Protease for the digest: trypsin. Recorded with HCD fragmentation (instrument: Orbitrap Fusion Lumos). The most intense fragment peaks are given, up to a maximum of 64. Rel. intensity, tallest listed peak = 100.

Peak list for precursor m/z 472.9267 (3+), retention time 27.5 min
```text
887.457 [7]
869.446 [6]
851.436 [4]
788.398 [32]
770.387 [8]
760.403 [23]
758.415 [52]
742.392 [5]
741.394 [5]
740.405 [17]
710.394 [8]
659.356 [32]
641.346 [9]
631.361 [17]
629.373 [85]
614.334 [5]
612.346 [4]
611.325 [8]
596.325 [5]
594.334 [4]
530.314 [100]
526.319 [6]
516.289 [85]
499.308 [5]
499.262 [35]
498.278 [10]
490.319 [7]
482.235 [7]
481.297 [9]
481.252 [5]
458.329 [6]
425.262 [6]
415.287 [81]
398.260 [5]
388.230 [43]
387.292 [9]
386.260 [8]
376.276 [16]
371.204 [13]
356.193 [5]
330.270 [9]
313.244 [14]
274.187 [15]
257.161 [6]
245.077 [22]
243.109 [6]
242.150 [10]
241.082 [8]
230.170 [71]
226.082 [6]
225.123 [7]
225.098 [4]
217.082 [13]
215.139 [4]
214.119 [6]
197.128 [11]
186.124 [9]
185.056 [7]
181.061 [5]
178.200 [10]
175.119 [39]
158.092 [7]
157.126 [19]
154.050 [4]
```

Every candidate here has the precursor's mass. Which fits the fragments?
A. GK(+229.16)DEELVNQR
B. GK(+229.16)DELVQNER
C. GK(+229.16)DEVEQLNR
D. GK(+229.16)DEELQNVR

Selected: D, GK(+229.16)DEELQNVR.

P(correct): 99%
Labelled peaks: 530.314 (b3), 629.373 (y5), 516.289 (y4), 415.287 (b2), 230.170 (whole tag), 758.415 (y6), 388.230 (y3), 175.119 (y1), 499.262 (y4-NH3), 788.398 (b5), 659.356 (b4), 760.403 (a5), 245.077 (internal-DE), 631.361 (a4), 740.405 (y6-H2O), 274.187 (y2), 371.204 (y3-NH3), 217.082 (internal-DE-CO), 242.150 (internal-LQ), 498.278 (y4-H2O), 387.292 (a2), 641.346 (b4-H2O), 186.124 (internal-NV-CO), 770.387 (b5-H2O), 887.457 (y7), 158.092 (y1-NH3), 214.119 (internal-NV), 869.446 (y7-H2O), 243.109 (internal-QN), 257.161 (y2-NH3), 741.394 (y6-NH3), 356.193 (internal-LQN), 398.260 (b2-NH3), 612.346 (y5-NH3)